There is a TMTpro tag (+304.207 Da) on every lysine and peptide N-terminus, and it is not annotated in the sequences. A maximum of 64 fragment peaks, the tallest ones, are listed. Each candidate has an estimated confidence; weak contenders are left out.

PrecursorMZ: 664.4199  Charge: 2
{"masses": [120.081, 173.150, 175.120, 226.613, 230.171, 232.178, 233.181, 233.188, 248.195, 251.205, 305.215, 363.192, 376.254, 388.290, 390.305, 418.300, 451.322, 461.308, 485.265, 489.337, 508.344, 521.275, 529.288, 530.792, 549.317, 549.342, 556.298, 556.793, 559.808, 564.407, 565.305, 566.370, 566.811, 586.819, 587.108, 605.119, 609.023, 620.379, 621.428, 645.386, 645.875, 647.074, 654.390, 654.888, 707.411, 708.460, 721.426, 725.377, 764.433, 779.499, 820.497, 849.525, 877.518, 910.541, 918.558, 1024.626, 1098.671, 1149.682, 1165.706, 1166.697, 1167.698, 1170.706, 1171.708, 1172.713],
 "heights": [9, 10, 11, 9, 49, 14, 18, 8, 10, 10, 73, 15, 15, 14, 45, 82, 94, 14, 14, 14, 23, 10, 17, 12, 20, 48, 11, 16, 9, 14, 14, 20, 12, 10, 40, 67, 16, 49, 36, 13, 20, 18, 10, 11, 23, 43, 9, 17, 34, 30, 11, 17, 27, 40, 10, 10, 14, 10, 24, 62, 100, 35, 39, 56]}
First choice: IMASGIK (0.99)
Modified residues: only the fixed ones
Molecular formula: C47[13C]14H108N10[15N]4O15S
Share of listed intensity explained: 40%
Protein: PR domain zinc finger protein 2 (Prdm2, A2A7B5)
Measured neutral mass: 1326.825 Da
Fragment ions:
| m/z | ion |
|---|---|
| 451.322 | y1 |
| 564.407 | y2 |
| 621.428 | y3 |
| 708.460 | y4 |
| 779.499 | y5 |
| 910.541 | y6 |
| 418.300 | b1 |
| 549.342 | b2 |
| 620.379 | b3 |
| 707.411 | b4 |
| 764.433 | b5 |
| 877.518 | b6 |
| 390.305 | a1 |
| 849.525 | a6 |
| 305.215 | tag ion |

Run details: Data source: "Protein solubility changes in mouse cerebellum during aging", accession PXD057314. The sample is from Mus musculus. Conditions of this sample: run type: fraction series; material: cerebellum; fraction: 30. Protein digestion was performed with trypsin. Spectra from Orbitrap Exploris 480, fragmentation method HCD.